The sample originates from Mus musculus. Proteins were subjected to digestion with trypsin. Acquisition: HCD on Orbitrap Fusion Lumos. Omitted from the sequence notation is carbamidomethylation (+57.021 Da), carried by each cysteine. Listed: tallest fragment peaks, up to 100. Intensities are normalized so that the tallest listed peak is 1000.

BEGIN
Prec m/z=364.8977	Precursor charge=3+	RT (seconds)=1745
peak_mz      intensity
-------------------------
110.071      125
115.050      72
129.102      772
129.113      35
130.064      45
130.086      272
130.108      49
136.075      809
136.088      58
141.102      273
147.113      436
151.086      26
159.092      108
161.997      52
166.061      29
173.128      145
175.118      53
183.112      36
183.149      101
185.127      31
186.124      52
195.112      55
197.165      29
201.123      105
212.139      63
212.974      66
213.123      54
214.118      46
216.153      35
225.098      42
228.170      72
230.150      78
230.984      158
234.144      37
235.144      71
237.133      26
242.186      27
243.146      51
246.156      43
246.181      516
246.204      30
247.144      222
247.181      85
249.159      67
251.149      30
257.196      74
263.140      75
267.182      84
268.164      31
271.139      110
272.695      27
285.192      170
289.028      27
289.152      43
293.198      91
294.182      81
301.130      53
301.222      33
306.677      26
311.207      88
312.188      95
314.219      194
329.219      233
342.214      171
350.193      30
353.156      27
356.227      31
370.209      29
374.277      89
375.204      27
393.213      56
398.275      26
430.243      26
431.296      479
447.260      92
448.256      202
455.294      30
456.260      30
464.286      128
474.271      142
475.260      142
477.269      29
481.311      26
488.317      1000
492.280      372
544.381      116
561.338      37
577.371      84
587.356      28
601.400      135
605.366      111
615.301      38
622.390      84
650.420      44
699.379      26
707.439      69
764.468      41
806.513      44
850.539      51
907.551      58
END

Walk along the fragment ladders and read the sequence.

With a charge of 3+, the precursor at m/z 364.8977 amounts to 1091.671 Da as a neutral molecule.

y ladder, read from the C-terminal end, beginning with water plus a proton (19.018):
y1 147.113: +128.095 = K
y2 246.181: +99.068 = V
y(n) 488.317: +242.136 = possibly E + L/I, or K + N
y(n) 601.400: +113.083 = L/I
y(n) 764.468: +163.068 = Y
Between the last y ion and the whole peptide (MH+): 328.21 = a gap of unknown composition

b-ion series, N-terminus onward, starting at 1.007 (a proton):
b2 230.150: +229.143 = possibly K + T
b3 329.219: +99.069 = V
b4 492.280: +163.061 = Y
b5 605.366: +113.086 = L/I
From the end of the b ladder to the whole peptide (MH+, less water): 469.30 = a gap of unknown composition

What the steps support is (229.143 Da)VYL(242.136 Da)VK; they leave the rest open. I and L are not distinguished.

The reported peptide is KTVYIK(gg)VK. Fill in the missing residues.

KT accounts for the 229.143 gap (calc. 229.143).
K(gg) accounts for the 242.136 gap (calc. 242.138).
The whole peptide comes to 1091.670 Da, against 1091.671 measured.

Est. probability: 99%
Annotated peaks: 488.32 y3, 136.08 imm(Y), 129.10 y1-18, 246.18 y2, 147.11 y1, 492.28 b4, 130.09 y1-17, 329.22 b3, 314.22 internal K(gg)V-28, 342.21 internal K(gg)V, 173.13 internal TV-28, 474.27 b4-18, 475.26 b4-17, 601.40 y4, 464.29 a4, 605.37 b5, 201.12 internal TV, 312.19 b3-17, 311.21 b3-18, 577.37 a5, 294.18 b5-18^2, 230.15 b2, 263.14 internal VY, 228.17 y2-18, 235.14 internal VY-28, 212.14 b2-18, 213.12 b2-17, 764.47 y5, 183.11 internal TV-18, 301.22 a3, 356.23 internal IK(gg), 455.29 internal IK(gg)V, 477.27 internal TVYI, 587.36 b5-18